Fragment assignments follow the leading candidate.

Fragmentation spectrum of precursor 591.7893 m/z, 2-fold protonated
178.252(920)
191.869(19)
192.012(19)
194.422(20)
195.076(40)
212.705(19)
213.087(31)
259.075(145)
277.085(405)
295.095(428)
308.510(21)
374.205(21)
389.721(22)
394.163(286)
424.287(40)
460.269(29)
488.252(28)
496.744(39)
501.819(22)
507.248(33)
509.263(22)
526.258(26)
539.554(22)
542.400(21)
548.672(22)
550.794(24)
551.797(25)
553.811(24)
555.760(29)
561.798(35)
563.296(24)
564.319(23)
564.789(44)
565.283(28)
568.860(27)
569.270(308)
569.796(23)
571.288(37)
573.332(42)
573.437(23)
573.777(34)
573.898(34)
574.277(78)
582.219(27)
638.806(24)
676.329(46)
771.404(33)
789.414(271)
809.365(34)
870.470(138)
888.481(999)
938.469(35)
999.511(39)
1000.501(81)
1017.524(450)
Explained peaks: y2 = 295.10, y3 = 394.16, y4 = 507.25, y7 = 809.37, b3 = 374.21, b4 = 488.25, b6 = 676.33, b7 = 789.41, b8 = 888.48, b9 = 1017.52, y2-H2O = 277.09, b5-H2O = 571.29, b7-H2O = 771.40, b8-H2O = 870.47, b9-H2O = 999.51, b9-NH3 = 1000.50
Ranking: {"LPYNTSLVEM[Oxidation]": "secure"}
PTMs: oxidation on M10
Formula: C52H83N11O18S
Precursor mass error: +0.2 ppm
Intensity explained: 58%
Bond coverage: 6 of 9
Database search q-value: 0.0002
Protein: Tropomodulin-1 (TMOD1, P28289)
Precursor neutral mass: 1181.564 Da

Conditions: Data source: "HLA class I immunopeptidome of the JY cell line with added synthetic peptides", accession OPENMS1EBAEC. Source organism: Homo sapiens. Conditions of this sample: strain: JY cell line. The workflow contained no protease digestion step. Precursors were fragmented using CID.